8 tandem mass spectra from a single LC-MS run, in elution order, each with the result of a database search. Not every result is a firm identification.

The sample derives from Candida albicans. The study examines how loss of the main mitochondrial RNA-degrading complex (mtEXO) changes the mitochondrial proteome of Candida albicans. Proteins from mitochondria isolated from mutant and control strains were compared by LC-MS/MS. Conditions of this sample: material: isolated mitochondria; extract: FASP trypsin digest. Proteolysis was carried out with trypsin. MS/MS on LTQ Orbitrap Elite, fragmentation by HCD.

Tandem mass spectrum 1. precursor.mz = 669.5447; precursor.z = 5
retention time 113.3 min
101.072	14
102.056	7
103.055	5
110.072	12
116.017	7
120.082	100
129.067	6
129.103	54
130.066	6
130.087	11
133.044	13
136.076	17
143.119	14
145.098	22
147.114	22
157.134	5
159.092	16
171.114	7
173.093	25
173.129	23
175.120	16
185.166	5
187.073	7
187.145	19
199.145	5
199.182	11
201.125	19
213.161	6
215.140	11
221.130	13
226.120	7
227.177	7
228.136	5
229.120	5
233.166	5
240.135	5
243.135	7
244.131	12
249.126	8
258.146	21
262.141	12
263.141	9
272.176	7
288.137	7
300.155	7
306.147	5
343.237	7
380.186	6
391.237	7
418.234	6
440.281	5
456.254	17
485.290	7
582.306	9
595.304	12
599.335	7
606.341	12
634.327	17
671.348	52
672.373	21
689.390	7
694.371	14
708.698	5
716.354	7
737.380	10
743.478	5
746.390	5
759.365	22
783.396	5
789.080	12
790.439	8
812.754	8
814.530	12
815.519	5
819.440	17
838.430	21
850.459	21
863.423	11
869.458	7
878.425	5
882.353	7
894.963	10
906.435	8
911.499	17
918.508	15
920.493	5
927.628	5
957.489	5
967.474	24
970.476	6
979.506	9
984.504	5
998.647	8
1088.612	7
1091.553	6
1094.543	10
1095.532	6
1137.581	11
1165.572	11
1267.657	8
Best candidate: KGWLNC(cam)FAGAIDKENELKPWGHTSALGVDK at M+2
Confidence: strong, 90%
Close rivals: KGWLNC(cam)FAGAIDKEN(deam)ELKPWGHTSALGVDK at M+1 (very weak, 10%)
Deamidation and a 13C precursor both add about 1 Da.
PTMs: carbamidomethylation on C6; Molecular formula: C150H229N41O44S
Peak labels, taking the likeliest candidate: 120.082 immonium F, 129.103 y1-H2O, 967.474 y10-NH3, 147.114 y1, 759.365 b6, 634.327 y12²⁺, 819.440 y15²⁺, 159.092 immonium W, 133.044 immonium C(cam), 262.141 y2, 789.080 y22³⁺, 110.072 immonium H, 244.131 y2-H2O, 130.087 y1-NH3, 582.306 b5-NH3, 906.435 b7, 1267.657 y12, 812.754 y23³⁺, 790.439 y8, 599.335 b5, 485.290 b4, 102.056 immonium E, 300.155 int. AID, 689.390 y7, 380.186 b6²⁺, 418.234 y4, 708.698 y19³⁺, 984.504 y10, 746.390 y20³⁺

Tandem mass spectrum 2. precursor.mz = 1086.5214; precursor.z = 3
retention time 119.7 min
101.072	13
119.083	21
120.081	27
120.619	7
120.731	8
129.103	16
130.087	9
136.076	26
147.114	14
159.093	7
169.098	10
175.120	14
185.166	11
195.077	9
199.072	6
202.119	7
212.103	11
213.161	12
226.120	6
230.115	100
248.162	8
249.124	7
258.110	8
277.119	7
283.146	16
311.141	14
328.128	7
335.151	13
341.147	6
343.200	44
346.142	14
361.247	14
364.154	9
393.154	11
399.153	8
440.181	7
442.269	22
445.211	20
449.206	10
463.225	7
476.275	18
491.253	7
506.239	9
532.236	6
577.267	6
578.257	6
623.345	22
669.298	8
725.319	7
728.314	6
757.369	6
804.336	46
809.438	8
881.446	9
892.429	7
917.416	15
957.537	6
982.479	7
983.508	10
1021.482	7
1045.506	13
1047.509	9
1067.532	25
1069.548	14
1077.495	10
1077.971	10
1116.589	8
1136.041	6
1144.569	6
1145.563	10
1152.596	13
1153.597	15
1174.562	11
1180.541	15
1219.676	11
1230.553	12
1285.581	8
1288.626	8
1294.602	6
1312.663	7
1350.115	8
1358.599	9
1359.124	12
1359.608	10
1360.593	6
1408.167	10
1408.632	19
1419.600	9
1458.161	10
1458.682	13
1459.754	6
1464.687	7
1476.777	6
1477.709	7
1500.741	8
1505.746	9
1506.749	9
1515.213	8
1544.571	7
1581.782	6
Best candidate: TQIVVEQTSTEQ(deam)EYDAFLEKLPENEC(cam)R
Confidence: weak, 60%
Close rivals: TQIVVEQTSTEQEYDAFLEKLPENEC(cam)R at M+1 (very weak, 25%); TQIVVEQ(deam)TSTEQEYDAFLEKLPENEC(cam)R (very weak, 5%)
Peak labels, taking the likeliest candidate: 230.115 b2, 804.336 y6, 343.200 b3, 120.081 immonium F, 136.076 immonium Y, 442.269 b4, 1408.632 y23²⁺, 917.416 y7, 175.120 y1, 1069.548 b10-H2O, 335.151 y2, 1045.506 y8, 101.072 immonium Q, 1359.124 y22²⁺, 1230.553 y20²⁺, 212.103 b2-H2O, 1174.562 y9, 1077.495 y17-NH3²⁺, 1458.161 y24²⁺, 1506.749 y12 isotope, 1505.746 y12, 1285.581 y21-H2O²⁺, 1350.115 y22-H2O²⁺, 1021.482 y16²⁺, 202.119 a2, 892.429 y14²⁺, 341.147 int. PEN, 1294.602 y21²⁺

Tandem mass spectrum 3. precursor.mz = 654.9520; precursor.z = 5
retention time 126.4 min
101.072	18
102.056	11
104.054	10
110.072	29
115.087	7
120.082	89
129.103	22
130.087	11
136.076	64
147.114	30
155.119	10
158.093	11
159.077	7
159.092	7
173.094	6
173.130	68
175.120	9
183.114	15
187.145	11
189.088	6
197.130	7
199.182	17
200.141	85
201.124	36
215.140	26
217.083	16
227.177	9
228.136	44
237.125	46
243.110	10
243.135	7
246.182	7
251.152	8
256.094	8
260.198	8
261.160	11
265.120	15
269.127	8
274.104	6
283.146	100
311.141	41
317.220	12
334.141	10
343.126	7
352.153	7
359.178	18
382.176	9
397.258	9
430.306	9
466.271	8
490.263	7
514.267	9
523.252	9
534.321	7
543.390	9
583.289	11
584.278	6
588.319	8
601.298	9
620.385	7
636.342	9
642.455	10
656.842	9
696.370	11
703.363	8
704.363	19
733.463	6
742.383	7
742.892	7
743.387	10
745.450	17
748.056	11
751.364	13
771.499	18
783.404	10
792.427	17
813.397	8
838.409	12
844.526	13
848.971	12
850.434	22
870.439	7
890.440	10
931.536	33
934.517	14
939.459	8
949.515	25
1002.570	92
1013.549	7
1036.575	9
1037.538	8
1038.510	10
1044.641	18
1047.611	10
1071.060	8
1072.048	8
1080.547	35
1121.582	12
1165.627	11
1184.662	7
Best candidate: TVQNASISLITDSNQIVYHHLSAIEHHLK at M+2
Confidence: very strong, 99%
PTMs: none; Molecular formula: C144H230N42O45
Peak labels: 173.130 a2, 136.076 immonium Y, 201.124 b2, 147.114 y1, 110.072 immonium H, 129.103 y1-H2O, 101.072 immonium Q, 792.427 y13²⁺, 183.114 b2-H2O, 934.517 y8, 848.971 y14²⁺, 1121.582 y19²⁺, 130.087 y1-NH3, 102.056 immonium E, 696.370 b7-H2O, 748.056 y19³⁺, 583.289 b6-H2O, 1047.611 y9, 743.387 y12²⁺ isotope, 783.404 b8-H2O, 514.267 b5, 601.298 b6, 397.258 y3, 1071.060 y18²⁺, 260.198 y2, 742.892 y12²⁺, 1013.549 y17²⁺, 1184.662 y10, 534.321 y4, 584.278 b6-NH3

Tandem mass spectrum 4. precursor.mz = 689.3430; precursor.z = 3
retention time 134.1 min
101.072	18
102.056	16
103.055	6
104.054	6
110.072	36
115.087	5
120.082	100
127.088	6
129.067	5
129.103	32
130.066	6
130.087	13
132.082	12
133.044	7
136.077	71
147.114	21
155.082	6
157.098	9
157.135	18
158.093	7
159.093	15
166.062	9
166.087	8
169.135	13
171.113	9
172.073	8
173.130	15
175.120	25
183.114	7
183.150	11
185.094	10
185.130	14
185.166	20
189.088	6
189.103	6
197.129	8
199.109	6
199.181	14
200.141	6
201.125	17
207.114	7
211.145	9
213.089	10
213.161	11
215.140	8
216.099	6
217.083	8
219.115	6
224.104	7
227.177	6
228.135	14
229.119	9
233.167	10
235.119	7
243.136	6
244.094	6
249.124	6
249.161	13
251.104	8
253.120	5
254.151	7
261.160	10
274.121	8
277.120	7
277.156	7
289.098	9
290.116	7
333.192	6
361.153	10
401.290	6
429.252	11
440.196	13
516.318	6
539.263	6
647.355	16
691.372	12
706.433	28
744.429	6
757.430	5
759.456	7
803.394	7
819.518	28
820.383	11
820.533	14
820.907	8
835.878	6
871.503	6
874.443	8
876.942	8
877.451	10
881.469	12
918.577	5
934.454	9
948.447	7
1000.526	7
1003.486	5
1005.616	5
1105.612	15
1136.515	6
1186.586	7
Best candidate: TPDLGGNSTTQEVIDDIIR plus a sodium ion in place of a proton (+21.982 Da), site not determined
Confidence: weak, 40%
Peak labels: 175.120 y1, 101.072 immonium Q, 877.451 y16²⁺ isotope, 171.113 a2, 934.454 y17²⁺, 876.942 y16²⁺, 158.093 y1-NH3, 199.109 b2, 744.429 y6, 401.290 y3, 516.318 y4

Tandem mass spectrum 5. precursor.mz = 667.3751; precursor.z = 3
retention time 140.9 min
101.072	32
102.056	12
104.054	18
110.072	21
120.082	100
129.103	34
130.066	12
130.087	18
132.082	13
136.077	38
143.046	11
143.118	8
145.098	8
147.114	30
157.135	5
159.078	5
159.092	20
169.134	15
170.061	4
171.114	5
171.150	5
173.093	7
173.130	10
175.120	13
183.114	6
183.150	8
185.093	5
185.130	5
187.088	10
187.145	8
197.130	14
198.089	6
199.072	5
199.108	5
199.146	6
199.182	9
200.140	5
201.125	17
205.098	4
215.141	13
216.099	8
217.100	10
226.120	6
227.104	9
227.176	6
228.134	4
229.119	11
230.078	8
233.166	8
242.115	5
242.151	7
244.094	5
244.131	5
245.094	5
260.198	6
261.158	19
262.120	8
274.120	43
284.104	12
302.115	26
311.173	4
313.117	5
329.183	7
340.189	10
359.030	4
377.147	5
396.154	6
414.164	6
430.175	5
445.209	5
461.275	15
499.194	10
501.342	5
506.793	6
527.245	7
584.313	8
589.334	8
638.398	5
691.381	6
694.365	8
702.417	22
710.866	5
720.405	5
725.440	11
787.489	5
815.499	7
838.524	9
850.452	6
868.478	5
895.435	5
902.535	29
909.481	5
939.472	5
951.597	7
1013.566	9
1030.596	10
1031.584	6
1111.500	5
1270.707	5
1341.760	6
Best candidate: LN(deam)GGTTIASTMILSHLAGIK at M+1
Confidence: strong, 85%
PTMs: deamidation on N2; Molecular formula: C87H151N23O28S
Peak labels: 129.103 y1-H2O, 147.114 y1, 110.072 immonium H, 104.054 immonium M, 130.087 y1-NH3, 201.125 a2, 725.440 y7, 229.119 b2, 838.524 y8, 951.597 y9, 527.245 b6-H2O, 1341.760 y13, 260.198 y2, 638.398 y6, 1270.707 y12, 501.342 y5

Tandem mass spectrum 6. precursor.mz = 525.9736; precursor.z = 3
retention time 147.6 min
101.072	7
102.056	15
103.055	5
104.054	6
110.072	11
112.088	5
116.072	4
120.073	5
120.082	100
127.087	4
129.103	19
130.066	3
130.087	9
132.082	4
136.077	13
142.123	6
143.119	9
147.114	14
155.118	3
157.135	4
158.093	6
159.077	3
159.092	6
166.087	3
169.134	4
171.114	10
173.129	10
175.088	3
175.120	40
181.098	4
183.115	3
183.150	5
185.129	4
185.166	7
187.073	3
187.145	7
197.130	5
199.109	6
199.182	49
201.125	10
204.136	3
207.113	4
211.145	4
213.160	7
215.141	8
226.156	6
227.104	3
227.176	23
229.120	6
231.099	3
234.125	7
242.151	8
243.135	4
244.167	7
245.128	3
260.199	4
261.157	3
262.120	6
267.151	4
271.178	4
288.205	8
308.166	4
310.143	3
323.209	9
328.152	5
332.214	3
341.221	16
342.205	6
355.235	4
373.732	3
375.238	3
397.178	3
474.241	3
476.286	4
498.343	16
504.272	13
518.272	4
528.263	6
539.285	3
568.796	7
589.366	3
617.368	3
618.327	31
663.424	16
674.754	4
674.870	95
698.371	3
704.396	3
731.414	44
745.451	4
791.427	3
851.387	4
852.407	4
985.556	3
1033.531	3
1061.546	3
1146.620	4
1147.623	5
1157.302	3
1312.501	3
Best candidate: AVALLSQVSDLITSR at M+3
Confidence: moderate, 65%
Peak labels: 175.120 y1, 171.114 b2, 143.119 a2, 242.151 b3, 101.072 immonium Q, 158.093 y1-NH3, 112.088 immonium R-NH3, 355.235 b4, 476.286 y4, 704.396 y6, 791.427 y7, 589.366 y5, 245.128 y2-NH3

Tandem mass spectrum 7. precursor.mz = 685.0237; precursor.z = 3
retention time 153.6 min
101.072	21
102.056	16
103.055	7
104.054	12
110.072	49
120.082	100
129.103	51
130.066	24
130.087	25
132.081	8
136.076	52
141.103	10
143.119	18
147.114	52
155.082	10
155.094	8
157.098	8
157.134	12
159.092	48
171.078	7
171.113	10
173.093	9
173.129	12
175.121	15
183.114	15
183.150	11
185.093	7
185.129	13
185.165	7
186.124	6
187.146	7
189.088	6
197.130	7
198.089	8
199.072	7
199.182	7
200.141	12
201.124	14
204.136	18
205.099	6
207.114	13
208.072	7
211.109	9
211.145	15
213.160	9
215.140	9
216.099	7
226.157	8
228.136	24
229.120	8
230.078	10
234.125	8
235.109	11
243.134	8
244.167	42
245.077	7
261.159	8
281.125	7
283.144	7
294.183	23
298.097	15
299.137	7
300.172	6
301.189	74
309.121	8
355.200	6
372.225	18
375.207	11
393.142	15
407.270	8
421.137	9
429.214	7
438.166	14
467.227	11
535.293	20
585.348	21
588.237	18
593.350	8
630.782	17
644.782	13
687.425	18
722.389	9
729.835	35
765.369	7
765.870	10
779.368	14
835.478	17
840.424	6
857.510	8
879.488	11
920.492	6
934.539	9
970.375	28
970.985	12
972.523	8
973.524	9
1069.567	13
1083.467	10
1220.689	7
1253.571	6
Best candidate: INFDDEVDLIGLTTLAPGK with a sodium ion in place of a proton (+21.982 Da) (unlocalised)
Confidence: strong, 90%
Peak labels: 120.082 immonium F, 301.189 y3, 147.114 y1, 129.103 y1-H2O, 970.375 b8, 130.087 y1-NH3, 228.136 b2, 372.225 y4, 204.136 y2, 588.237 b5-NH3, 102.056 immonium E, 200.141 a2, 375.207 b3, 1083.467 b9, 211.109 b2-NH3, 857.510 y9, 1220.689 y12, 355.200 y4-NH3, 1253.571 b11, 186.124 y2-H2O

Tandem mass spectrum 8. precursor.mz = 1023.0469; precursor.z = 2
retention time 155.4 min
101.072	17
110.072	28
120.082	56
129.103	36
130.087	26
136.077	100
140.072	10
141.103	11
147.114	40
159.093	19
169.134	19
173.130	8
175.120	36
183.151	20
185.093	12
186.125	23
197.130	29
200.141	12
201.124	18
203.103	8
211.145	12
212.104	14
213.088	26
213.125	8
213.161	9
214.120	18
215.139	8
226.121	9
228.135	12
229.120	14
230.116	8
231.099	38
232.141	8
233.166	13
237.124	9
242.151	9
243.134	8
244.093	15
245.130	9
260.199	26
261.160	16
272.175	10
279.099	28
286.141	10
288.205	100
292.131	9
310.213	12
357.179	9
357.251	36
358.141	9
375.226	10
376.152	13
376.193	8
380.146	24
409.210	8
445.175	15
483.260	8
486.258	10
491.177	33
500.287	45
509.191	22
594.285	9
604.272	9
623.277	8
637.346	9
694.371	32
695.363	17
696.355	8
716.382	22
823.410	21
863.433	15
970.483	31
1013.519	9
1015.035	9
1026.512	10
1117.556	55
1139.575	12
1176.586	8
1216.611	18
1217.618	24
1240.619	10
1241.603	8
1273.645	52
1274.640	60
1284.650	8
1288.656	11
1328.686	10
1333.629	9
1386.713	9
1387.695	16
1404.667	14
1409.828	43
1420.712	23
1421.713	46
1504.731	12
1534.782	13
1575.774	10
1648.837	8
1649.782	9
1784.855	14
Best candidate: RFPSLDFYLTSTLQDLK at M+1
Confidence: moderate, 65%
Peak labels: 136.077 immonium Y, 120.082 immonium F, 147.114 y1, 129.103 y1-H2O, 130.087 y1-NH3, 260.199 y2, 716.382 b6, 101.072 immonium Q, 863.433 b7, 1784.855 b15, 1139.575 b9, 1026.512 b8, 1328.686 y11, 375.226 y3, 1240.619 b10, 486.258 y4-NH3, 1013.519 precursor-H2O²⁺